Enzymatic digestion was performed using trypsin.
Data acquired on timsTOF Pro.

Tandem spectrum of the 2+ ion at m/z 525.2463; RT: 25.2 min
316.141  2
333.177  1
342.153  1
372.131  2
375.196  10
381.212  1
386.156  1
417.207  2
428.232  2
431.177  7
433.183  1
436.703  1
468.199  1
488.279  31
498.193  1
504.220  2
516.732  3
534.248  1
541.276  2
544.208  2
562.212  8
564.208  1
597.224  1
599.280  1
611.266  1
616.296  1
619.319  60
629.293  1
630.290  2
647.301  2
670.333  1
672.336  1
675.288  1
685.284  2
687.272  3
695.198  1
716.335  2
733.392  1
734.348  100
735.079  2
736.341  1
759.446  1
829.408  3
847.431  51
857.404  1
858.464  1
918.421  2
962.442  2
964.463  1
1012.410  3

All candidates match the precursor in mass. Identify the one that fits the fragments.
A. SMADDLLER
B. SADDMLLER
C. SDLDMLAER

The answer is C.

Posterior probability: 0.99
Marked peaks:
y3 375.196
y4 488.279
y5 619.319
y6 734.348
y7 847.431
y8 962.442
b4 431.177
b5 562.212
b6 675.288
y6-H2O 716.335
y7-H2O 829.408
b5-H2O 544.208
a6 647.301
precursor-NH3^2 516.732